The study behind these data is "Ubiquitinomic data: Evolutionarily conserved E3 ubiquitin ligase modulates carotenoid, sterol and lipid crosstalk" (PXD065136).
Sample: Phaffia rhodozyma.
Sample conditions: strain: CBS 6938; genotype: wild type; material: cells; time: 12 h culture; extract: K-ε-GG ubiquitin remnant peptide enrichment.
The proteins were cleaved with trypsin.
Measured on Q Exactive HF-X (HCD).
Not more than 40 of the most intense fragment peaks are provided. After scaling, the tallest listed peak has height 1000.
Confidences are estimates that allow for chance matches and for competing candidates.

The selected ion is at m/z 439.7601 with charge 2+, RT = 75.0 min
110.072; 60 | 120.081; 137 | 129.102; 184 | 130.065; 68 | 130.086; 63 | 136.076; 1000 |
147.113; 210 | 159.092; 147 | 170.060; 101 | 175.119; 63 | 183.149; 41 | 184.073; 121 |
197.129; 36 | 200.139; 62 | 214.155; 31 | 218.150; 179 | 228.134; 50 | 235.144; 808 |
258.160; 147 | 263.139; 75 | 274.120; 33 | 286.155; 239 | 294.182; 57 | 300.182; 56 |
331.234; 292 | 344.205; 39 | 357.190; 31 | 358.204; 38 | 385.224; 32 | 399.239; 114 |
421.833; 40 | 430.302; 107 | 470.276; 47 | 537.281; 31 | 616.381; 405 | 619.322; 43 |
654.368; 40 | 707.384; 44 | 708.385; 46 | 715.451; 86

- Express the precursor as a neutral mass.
  By the relation M = (m/z − 1.00728) × 2, M is 877.506 Da.

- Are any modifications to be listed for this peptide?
  Modifications to report: none.

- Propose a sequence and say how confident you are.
  YVWVLAK
Conf.: secure, 99%
Other candidates: none found

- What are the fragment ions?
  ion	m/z
imm(Y)	136.076
a2	235.144
y5	616.381
y3	331.234
internal-VW	286.155
y1	147.113
y1-H2O	129.102
y2	218.150
internal-VW-CO	258.160
imm(W)	159.092
internal-WVL	399.239
y4	430.302
y6	715.451
b2	263.139
y1-NH3	130.086
y2-H2O	200.139
y5-NH3^2	300.182
internal-WVLA	470.276
internal-VWV	385.224

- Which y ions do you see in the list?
  y1, y2, y3, y4, y5 and y6.

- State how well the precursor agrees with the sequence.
  With a calculated m/z of 439.7604, the error comes to -0.6 ppm.